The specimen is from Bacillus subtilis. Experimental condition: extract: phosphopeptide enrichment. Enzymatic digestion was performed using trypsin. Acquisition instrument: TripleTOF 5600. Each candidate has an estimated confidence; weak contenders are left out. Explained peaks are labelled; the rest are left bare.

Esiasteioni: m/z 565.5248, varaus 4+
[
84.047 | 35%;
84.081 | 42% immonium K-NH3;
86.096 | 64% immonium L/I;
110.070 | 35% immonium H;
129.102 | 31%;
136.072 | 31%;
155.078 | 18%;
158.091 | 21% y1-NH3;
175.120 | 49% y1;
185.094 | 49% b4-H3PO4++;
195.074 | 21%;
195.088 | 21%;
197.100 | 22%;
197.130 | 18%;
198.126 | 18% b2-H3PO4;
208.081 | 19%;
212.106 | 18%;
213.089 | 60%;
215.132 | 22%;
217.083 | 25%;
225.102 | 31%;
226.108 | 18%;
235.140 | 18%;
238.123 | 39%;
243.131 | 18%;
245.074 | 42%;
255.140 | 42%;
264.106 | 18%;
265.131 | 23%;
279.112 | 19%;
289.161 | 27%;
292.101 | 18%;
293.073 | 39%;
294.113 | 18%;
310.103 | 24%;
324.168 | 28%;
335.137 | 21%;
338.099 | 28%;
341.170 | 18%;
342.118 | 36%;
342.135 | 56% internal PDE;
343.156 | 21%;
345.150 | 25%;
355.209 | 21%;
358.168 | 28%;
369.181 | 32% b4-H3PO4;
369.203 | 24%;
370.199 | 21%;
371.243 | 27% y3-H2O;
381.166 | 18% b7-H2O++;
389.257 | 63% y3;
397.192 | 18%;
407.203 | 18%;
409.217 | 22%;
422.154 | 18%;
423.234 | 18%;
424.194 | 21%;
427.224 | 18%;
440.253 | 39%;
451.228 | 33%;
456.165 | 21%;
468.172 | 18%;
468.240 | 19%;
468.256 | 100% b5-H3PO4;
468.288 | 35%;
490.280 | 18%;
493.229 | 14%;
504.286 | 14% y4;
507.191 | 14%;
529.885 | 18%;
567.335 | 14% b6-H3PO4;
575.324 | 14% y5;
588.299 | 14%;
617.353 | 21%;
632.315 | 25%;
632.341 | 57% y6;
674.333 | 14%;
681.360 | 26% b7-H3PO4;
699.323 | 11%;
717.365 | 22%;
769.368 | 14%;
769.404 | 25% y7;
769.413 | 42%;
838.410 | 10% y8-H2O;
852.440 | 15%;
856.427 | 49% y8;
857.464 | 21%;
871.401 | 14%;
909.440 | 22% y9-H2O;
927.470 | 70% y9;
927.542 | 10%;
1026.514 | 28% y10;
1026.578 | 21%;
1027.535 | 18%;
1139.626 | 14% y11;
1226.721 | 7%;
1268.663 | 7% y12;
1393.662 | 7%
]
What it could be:
- S[Phospho]KGNVVNPDEIVASHGADTLR | 99%
Formula: C91H152N29O36P
Calculated monoisotopic mass: 2258.0692 Da
Mass error: +0.4 ppm
Bonds covered: 11 of 20
Protein: Leucine--tRNA ligase (leuS, P36430)
Protein positions: 580-600
Species: Bacillus subtilis
Precursor neutral mass: 2258.070 Da
Residues the ladder does not order: S1-D9, T19-L20